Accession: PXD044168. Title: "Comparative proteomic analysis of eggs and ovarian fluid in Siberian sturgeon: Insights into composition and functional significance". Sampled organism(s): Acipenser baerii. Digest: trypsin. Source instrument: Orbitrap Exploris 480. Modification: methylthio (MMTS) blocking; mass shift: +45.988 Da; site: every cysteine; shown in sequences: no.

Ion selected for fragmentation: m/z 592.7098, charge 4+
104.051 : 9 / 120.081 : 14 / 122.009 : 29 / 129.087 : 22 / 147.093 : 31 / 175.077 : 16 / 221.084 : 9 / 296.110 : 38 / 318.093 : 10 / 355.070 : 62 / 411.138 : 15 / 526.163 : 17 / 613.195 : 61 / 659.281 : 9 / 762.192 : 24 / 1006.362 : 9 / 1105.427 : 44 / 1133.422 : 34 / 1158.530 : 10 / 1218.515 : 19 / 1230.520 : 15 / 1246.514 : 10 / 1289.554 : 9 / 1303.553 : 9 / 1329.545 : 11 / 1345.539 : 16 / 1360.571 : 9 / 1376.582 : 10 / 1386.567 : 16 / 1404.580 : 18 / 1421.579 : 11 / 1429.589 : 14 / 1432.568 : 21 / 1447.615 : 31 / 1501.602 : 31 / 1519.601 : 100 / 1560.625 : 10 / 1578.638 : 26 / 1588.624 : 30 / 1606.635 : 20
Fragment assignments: [(296.110, "y2"), (411.138, "y3"), (526.163, "y4"), (613.195, "y5"), (762.192, "y6"), (1133.422, "b10"), (1246.514, "b11"), (1404.580, "b13"), (1519.601, "b14"), (1606.635, "b15"), (1329.545, "b12-H2O"), (1386.567, "b13-H2O"), (1501.602, "b14-H2O"), (1588.624, "b15-H2O"), (1105.427, "a10"), (1218.515, "a11"), (1376.582, "a13"), (1578.638, "a15"), (318.093, "int. SDD"), (120.081, "immonium F")]
Proposed peptides: {"SSDSFAQSWVITGDSCSDDCK with a calcium ion in place of two protons (+37.947 Da) (unlocalised)": "40%", "other": "60%"}
Measured neutral mass: 2366.810 Da